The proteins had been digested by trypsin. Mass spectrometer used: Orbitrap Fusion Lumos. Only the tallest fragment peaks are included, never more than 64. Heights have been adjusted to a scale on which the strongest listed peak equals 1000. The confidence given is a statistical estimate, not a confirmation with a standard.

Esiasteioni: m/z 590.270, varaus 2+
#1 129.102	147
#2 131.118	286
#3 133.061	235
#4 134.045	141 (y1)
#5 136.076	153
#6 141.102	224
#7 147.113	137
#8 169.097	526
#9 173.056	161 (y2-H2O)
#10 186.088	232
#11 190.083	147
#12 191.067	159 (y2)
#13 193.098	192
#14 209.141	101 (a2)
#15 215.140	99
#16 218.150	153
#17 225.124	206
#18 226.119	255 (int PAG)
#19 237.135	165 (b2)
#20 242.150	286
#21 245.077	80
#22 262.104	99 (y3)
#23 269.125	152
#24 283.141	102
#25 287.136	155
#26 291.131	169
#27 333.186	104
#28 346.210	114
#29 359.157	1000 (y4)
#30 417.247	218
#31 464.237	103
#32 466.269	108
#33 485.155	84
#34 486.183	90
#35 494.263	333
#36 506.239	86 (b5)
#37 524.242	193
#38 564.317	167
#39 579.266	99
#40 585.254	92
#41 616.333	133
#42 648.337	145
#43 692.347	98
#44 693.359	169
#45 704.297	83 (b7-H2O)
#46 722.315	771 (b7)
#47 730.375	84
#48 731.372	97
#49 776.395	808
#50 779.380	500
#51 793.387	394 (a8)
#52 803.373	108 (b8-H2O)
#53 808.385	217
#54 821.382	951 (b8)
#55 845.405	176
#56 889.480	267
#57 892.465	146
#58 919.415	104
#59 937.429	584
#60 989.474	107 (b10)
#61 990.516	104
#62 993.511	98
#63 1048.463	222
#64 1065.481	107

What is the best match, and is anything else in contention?
#1 HVGPDTDVPAGD - very strong

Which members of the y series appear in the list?
y1, y2, y3 and y4.

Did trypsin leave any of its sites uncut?
Zero.

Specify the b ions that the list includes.
b2, b5, b7, b8 and b10.